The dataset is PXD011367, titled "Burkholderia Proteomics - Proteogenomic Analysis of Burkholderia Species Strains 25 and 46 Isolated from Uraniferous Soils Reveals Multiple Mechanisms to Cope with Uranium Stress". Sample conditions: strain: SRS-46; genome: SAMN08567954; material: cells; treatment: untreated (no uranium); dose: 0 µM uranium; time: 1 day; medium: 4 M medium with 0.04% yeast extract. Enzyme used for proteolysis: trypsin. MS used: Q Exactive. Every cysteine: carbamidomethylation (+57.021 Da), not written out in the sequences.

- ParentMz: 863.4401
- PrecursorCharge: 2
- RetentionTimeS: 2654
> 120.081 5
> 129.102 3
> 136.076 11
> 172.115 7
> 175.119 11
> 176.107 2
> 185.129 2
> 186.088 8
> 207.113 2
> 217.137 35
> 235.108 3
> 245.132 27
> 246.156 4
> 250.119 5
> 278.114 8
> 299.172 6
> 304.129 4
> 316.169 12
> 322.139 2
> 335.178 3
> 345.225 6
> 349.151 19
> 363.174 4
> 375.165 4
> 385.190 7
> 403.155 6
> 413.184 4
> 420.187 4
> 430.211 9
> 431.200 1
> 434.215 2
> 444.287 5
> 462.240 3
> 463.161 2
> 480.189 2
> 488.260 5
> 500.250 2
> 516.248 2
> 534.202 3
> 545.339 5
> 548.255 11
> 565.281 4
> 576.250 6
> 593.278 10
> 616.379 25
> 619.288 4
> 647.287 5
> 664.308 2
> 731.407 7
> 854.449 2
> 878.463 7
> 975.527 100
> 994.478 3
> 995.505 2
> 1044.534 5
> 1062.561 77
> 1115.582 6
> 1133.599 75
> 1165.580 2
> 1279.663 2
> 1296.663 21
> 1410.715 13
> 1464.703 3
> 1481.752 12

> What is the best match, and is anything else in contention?
1. MLANYASPFDATVVAR | 99%

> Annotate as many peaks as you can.
120.08 F immonium, 136.08 Y immonium, 175.12 y1, 185.13 LA internal, 186.09 AN internal, 207.11 YA-CO internal, 217.14 a2, 235.11 YA internal, 245.13 b2, 246.16 y2, 250.12 NY-CO internal, 278.11 NY internal, 299.17 LAN internal, 304.13 YAS-H2O internal, 316.17 b3, 322.14 YAS internal, 345.23 y3, 349.15 ANY internal, 413.18 b4-NH3, 420.19 ANYA internal, 430.21 b4, 444.29 y4, 488.26 y9^2, 545.34 y5, 565.28 a5, 576.25 b5-NH3, 593.28 b5, 616.38 y6, 647.29 b6-NH3, 664.31 b6, 731.41 y7, 878.46 y8, 975.53 y9, 1044.53 y10-H2O, 1062.56 y10, 1115.58 y11-H2O, 1133.60 y11, 1296.66 y12, 1410.72 y13, 1464.70 y14-NH3, 1481.75 y14